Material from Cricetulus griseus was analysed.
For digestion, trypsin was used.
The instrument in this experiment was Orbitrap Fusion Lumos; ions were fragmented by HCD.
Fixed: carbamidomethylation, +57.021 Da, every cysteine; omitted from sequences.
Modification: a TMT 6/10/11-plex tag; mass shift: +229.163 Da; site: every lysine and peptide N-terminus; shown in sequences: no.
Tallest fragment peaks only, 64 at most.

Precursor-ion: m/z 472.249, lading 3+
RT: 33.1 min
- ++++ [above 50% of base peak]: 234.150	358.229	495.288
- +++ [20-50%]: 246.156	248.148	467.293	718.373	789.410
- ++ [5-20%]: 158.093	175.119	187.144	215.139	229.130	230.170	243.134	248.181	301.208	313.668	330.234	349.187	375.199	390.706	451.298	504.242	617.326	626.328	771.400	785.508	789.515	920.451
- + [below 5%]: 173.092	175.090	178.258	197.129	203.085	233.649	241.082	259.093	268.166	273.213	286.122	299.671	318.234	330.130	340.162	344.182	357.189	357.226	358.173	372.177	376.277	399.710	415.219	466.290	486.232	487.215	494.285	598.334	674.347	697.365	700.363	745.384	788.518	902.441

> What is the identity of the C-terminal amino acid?
R = arginine.

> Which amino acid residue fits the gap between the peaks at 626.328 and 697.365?
The residue mass of alanine (A) is 71.037, which matches the gap of 71.037.

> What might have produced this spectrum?
AGHMATLEEAR (prob. 0.99)

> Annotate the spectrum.
- 175.119: y1
- 246.156: y2
- 375.199: y3
- 504.242: y4
- 617.326: y5
- 718.373: y6
- 789.410: y7
- 920.451: y8
- 301.208: b1
- 358.229: b2
- 495.288: b3
- 248.148: b3++
- 626.328: b4
- 313.668: b4++
- 697.365: b5
- 349.187: b5++
- 399.710: b6++
- 158.093: y1-NH3
- 229.130: y2-NH3
- 357.189: y3-H2O
- 358.173: y3-NH3
- 486.232: y4-H2O
- 487.215: y4-NH3
- 700.363: y6-H2O
- 771.400: y7-H2O
- 902.441: y8-H2O
- 390.706: b6-H2O++
- 273.213: a1
- 330.234: a2
- 467.293: a3
- 598.334: a4
- 173.092: AT internal
- 175.090: MA-CO internal
- 187.144: TL-CO internal
- 197.129: TL-H2O internal
- 203.085: MA internal
- 215.139: TL internal
- 241.082: EE-H2O internal
- 243.134: LE internal
- 259.093: EE internal
- 330.130: EEA internal
- 344.182: TLE internal
- 372.177: LEE internal
- 415.219: ATLE internal
- 230.170: intact tag

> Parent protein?
Importin subunit beta-1 (I79_005692, G3H5V0), residues 565 to 575; the same sequence is also encoded elsewhere (other genes: 2).

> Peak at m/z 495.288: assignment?
m/z 495.288 is due to b3, that is, the first 3 residues (AGH), charge 1+.

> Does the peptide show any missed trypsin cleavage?
Missed sites: 0.

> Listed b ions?
b1, b2, b3, b4, b5 and b6.